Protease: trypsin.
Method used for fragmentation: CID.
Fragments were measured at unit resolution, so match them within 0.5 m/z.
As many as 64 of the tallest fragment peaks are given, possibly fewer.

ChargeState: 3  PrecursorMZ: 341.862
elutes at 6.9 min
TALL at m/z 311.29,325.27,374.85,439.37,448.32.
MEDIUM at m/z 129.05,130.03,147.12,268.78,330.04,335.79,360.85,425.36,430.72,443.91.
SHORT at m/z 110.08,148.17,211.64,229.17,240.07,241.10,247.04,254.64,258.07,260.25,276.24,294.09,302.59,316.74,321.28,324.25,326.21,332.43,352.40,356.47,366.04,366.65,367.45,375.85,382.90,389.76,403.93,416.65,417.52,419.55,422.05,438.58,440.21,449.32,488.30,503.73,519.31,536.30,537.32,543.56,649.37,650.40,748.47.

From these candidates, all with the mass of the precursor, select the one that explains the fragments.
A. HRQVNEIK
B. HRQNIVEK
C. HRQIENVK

HRQNIVEK, candidate B. Matched b and y ion counts: 10 for A, 15 for B and 9 for C.

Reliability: 99%
Fragment annotation: y1-18 = 129.05 | y1-17 = 130.03 | y1 = 147.12 | y2-18 = 258.07 | b4(2+) = 268.78 | b2 = 294.09 | b5(2+) = 325.27 | p-18(3+) = 335.79 | b6(2+) = 374.85 | b7-17(2+) or b7-18(2+) = 430.72 | b7(2+) = 439.37 | y7(2+) = 443.91 | b4 = 536.30 | b5 = 649.37 | b5+i = 650.40 | b6 = 748.47